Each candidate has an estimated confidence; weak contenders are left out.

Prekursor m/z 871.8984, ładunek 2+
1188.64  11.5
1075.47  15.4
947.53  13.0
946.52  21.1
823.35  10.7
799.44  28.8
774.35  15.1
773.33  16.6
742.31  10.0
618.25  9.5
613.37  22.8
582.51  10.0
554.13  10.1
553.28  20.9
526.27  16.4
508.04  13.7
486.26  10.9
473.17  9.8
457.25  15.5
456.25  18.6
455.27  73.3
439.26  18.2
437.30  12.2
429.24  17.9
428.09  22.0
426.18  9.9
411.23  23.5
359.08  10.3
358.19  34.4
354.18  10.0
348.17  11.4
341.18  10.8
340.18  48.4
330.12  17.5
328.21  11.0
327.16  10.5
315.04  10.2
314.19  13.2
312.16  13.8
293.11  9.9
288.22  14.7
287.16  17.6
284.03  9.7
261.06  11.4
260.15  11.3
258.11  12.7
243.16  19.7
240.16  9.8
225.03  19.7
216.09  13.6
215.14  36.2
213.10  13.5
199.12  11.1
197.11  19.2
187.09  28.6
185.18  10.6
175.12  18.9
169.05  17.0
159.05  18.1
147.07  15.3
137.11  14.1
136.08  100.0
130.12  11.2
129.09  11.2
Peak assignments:
y1 +K 147.07
y2 +S(+79.97) 314.19
y5 +PAA 553.28
b2 +EI 243.16
b3 +D 358.19
y1-H2O 129.09
y1-NH3 130.12
y3-H3PO4 287.16
y5-H3PO4 455.27
y6-H3PO4 526.27
y7-H3PO4 613.37
y8-H3PO4 742.31
y9-H3PO4 799.44
y10-H3PO4 946.52
y11-H3PO4 1075.47
y12-H3PO4 1188.64
b2-H2O 225.03
b3-H2O 340.18
a2 215.14
a3 330.12
b4-H2O or y4-NH3 439.26
b3 13C 359.08
y5 13C 554.13
y10-H3PO4 13C 947.53
Proposed sequence: EIDVLEFGESAPAAS(+79.97)K
Probability correct: 0.98
Also possible: none in contention
Modified residues: phosphorylation on S15
Chemical formula: C73H116N17O30P
Monoisotopic mass: 1741.7812 Da
Explained intensity: 45%
Cleavages seen: 5 of 15
Residues the ladder does not order: E1-I2, V4-A11, P12-A14

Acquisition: The material is from Mus musculus. Run on Orbitrap Fusion Lumos. The fragment scans are low resolution (about ±0.5 m/z).